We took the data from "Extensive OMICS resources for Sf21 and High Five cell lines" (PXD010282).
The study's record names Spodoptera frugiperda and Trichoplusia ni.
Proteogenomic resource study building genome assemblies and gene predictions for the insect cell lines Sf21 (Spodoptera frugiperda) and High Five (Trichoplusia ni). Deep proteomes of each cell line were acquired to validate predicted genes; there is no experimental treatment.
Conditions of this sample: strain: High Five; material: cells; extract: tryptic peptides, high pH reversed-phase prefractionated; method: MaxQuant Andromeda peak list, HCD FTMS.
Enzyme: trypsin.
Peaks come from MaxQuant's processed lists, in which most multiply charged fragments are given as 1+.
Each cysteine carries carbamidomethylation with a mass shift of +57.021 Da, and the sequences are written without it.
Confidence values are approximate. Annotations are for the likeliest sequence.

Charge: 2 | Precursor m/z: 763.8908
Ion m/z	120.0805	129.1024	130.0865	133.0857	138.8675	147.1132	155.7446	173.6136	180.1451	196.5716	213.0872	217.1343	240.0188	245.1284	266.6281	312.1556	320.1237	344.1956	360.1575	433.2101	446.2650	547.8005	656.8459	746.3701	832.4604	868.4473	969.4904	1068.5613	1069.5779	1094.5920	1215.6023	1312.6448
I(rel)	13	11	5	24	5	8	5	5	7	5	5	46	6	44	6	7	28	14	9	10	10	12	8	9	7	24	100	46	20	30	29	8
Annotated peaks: {"y1 +K": 147.1132, "y4 +EGL": 446.2650, "y8": 868.4473, "y9 +T": 969.4904, "y10 +V": 1068.5613, "y12^2 +PF": 656.8459, "b3 +VDP": 312.1556, "b7": 746.3701, "y1-H2O": 129.1024, "y1-NH3": 130.0865, "int DP": 213.0872, "int PF-CO": 217.1343, "int PF": 245.1284, "int PFV": 344.1956, "int DPF": 360.1575, "Imm-F": 120.0805}
Top candidate: VDPFVTSYTAEGLK (almost certain, 99%)
Chemical formula: C70H107N15O23
Precursor error: +0.4 ppm
Matched intensity: 63%
Cleavages seen: 8 of 13
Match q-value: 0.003
Measured neutral mass: 1525.767 Da